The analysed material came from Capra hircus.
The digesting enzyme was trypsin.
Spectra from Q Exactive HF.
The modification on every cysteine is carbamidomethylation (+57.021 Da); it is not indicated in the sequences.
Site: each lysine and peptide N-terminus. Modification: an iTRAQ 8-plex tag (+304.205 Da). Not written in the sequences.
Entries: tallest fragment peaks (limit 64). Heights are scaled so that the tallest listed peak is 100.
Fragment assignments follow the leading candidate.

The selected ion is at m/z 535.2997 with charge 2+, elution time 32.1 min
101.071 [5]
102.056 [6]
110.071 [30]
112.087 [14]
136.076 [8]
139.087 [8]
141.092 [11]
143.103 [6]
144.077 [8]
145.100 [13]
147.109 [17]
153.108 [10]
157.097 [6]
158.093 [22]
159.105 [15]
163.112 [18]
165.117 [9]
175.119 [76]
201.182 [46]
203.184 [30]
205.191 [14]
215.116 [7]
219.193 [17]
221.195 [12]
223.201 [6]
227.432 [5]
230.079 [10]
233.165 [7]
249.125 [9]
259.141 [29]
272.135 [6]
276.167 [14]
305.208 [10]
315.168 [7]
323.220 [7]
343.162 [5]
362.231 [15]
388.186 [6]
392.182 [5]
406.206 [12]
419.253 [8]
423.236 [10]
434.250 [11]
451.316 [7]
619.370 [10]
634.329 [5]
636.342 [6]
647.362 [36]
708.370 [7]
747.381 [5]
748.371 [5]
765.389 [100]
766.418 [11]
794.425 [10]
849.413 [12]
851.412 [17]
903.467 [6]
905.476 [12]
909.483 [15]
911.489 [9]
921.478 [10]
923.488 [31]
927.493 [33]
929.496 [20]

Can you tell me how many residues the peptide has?
Residues: 7.

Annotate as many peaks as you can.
[(175.119, "y1 +R"), (276.167, "y2 +T"), (423.236, "y3 +F"), (708.370, "y6 +GDL"), (362.231, "b1 +G"), (419.253, "b2 +G"), (647.362, "b4 +DL"), (794.425, "b5 +F"), (158.093, "y1-NH3"), (259.141, "y2-NH3"), (406.206, "y3-NH3"), (634.329, "y5-NH3"), (619.370, "a4"), (112.087, "imm R-NH3")]

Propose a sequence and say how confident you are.
GGDLFTR
Reliability: strong

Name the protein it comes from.
non-specific serine/threonine protein kinase (RPS6KA1, A0A8C2QRE1), residues 244 to 250; it is shared, with other genes numbering 2.

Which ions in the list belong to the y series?
y1, y2, y3 and y6.

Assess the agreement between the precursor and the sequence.
The calculated m/z comes out at 535.3008, for an error of -2.1 ppm.